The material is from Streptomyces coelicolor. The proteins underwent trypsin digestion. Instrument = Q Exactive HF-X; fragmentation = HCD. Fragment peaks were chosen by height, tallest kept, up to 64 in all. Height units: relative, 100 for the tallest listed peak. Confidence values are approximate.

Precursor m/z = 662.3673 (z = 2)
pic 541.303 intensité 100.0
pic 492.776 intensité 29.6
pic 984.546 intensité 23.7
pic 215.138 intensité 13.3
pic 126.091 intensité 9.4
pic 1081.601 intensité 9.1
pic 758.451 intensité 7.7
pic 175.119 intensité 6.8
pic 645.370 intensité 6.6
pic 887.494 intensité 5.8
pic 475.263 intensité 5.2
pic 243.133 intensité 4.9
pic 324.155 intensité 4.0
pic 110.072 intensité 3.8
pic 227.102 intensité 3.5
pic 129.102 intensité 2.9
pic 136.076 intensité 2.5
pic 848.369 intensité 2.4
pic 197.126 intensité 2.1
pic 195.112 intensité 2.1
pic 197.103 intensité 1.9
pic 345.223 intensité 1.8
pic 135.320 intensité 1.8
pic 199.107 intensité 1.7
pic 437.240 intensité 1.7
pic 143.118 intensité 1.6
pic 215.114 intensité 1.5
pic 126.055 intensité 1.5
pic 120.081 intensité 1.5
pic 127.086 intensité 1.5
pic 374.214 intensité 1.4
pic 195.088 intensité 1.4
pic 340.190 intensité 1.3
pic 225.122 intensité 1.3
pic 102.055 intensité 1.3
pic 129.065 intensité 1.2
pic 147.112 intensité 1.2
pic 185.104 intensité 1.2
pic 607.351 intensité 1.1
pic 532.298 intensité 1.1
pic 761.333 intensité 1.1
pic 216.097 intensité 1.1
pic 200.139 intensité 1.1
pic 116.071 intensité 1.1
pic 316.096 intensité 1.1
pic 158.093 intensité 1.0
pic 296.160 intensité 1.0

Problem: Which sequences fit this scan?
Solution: {"ELPPEIK[Acetyl]TAQR": 0.99}

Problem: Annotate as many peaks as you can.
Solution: 541.303 = y(9)++; 492.776 = y(8)++; 984.546 = y(8); 215.138 = a(2); 126.091 = imm K(ac)-NH3; 1081.601 = y(9); 758.451 = y(6); 175.119 = y(1); 645.370 = y(5); 887.494 = y(7); 475.263 = y(4); 243.133 = b(2); 324.155 = int PPE; 227.102 = int PE; 195.112 = int PP; 199.107 = int PE-CO; 437.240 = b(4); 143.118 = imm K(ac); 374.214 = y(3); 340.190 = b(3); 225.122 = b(2)-H2O; 102.055 = a(1); 532.298 = y(9)-H2O++; 158.093 = y(1)-NH3

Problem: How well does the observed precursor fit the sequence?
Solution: The calculated m/z comes out at 662.3670, for an error of +0.5 ppm.

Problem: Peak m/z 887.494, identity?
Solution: m/z 887.494 is assigned as y(7), that is, the last 7 residues (EIKTAQR), charge 1+.